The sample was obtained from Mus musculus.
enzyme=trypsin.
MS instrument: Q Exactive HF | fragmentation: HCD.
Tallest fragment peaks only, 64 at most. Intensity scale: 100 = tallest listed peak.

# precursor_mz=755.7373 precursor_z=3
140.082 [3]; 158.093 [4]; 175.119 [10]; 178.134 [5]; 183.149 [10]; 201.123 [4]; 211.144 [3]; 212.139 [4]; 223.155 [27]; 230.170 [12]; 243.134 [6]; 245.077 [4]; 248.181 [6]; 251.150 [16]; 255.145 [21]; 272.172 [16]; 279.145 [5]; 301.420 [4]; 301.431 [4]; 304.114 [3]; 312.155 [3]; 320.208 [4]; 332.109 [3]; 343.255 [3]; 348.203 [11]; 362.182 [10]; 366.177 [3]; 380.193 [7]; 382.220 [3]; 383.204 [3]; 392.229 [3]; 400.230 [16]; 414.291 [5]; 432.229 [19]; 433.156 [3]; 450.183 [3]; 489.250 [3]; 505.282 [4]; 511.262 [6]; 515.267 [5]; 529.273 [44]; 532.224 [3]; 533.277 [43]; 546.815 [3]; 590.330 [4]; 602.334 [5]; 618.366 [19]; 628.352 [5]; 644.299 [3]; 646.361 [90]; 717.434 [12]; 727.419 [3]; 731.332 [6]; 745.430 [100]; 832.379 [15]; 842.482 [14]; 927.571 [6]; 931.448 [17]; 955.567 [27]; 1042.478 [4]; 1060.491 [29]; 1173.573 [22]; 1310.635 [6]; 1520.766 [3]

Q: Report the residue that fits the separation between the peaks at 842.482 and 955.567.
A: Between the peaks lies a gap of 113.085, matching leucine or isoleucine (L/I), for which the residue mass is 113.084.

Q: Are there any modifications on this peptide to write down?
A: Yes. The peptide carries the following: a TMT 6/10/11-plex tag on the N-terminus and deamidation on N2.

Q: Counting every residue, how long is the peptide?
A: 18 residues in total.

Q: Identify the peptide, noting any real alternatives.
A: (tmt)-SN(deam)TLVPIHIEVTSDEQPR
Confidence: 98%

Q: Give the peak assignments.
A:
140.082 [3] ?; 158.093 [4] y(1)-NH3; 175.119 [10] y(1); 178.134 [5] ?; 183.149 [10] int. PI-CO; 201.123 [4] int. VT; 211.144 [3] int. PI; 212.139 [4] ?; 223.155 [27] int. IH-CO; 230.170 [12] intact tag; 243.134 [6] int. IE; 245.077 [4] int. DE; 248.181 [6] ?; 251.150 [16] int. IH; 255.145 [21] y(2)-NH3; 272.172 [16] y(2); 279.145 [5] ?; 301.420 [4] ?; 301.431 [4] ?; 304.114 [3] int. TSD; 312.155 [3] ?; 320.208 [4] ?; 332.109 [3] int. SDE; 343.255 [3] ?; 348.203 [11] int. PIH; 362.182 [10] int. HIE-H2O; 366.177 [3] ?; 380.193 [7] int. HIE; 382.220 [3] y(3)-H2O; 383.204 [3] y(3)-NH3; 392.229 [3] ?; 400.230 [16] y(3); 414.291 [5] ?; 432.229 [19] b(2); 433.156 [3] int. TSDE; 450.183 [3] ?; 489.250 [3] ?; 505.282 [4] a(3); 511.262 [6] y(4)-H2O; 515.267 [5] b(3)-H2O; 529.273 [44] y(4); 532.224 [3] ?; 533.277 [43] b(3); 546.815 [3] b(8)(2+); 590.330 [4] int. PIHIE; 602.334 [5] ?; 618.366 [19] a(4); 628.352 [5] b(4)-H2O; 644.299 [3] y(5); 646.361 [90] b(4); 717.434 [12] a(5); 727.419 [3] b(5)-H2O; 731.332 [6] y(6); 745.430 [100] b(5); 832.379 [15] y(7); 842.482 [14] b(6); 927.571 [6] a(7); 931.448 [17] y(8); 955.567 [27] b(7); 1042.478 [4] y(9)-H2O; 1060.491 [29] y(9); 1173.573 [22] y(10); 1310.635 [6] y(11); 1520.766 [3] y(13)

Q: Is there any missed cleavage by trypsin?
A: No missed cleavages.

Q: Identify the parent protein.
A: Sorbin and SH3 domain-containing protein 2 (Sorbs2, Q3UTJ2), residues 653 to 670.

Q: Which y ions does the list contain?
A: y1, y2, y3, y4, y5, y6, y7, y8, y9, y10, y11 and y13.